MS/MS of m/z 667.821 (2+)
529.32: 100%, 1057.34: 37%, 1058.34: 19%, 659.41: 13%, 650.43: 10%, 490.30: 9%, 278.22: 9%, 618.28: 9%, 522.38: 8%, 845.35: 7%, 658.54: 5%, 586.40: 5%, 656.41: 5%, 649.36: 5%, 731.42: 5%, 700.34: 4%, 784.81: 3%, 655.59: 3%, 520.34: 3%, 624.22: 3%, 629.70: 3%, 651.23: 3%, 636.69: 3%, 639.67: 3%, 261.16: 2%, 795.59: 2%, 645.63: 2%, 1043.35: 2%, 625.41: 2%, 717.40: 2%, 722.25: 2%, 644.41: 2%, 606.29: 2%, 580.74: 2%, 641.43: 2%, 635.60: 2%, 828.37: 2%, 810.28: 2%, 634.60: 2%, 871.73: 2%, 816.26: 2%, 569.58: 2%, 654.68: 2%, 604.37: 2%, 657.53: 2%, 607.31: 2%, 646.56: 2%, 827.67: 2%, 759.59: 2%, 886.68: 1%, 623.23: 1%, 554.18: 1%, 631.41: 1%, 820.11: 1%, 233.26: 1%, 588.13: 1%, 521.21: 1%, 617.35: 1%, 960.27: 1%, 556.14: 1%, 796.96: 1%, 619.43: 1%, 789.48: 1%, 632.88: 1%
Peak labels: y5 618.28, y6 +L 731.42, y9 +PDN 1057.34, y9²⁺ 529.32, b2 +YN 278.22, b6 717.40, b2-NH3 261.16, b6-NH3 700.34, y4 or b4 490.30, y5 isotope 619.43, y9 isotope 1058.34
First choice: YNPDNLQSVER
Conf.: confident
Modifications: none | Molecular formula: C56H87N17O21 | Share of listed intensity explained: 58% | Backbone bonds with an ion: 3 of 10 | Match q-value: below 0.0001 | Organism: Bemisia tabaci | Precursor neutral mass: 1333.627 Da | Order not shown by the fragments: Y1-N2, P3-N5, Q7-R11

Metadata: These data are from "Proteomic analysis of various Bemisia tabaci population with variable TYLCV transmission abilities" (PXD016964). The sample material stems from Bemisia tabaci. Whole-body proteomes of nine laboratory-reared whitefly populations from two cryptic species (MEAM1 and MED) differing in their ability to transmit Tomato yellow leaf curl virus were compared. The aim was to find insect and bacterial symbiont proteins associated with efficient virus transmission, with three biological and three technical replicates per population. Sample conditions: material: whole adult insects; medium: cotton seedlings. The protease here was trypsin. The instrument was LTQ Orbitrap Velos. Fragment tolerance: 0.5 m/z.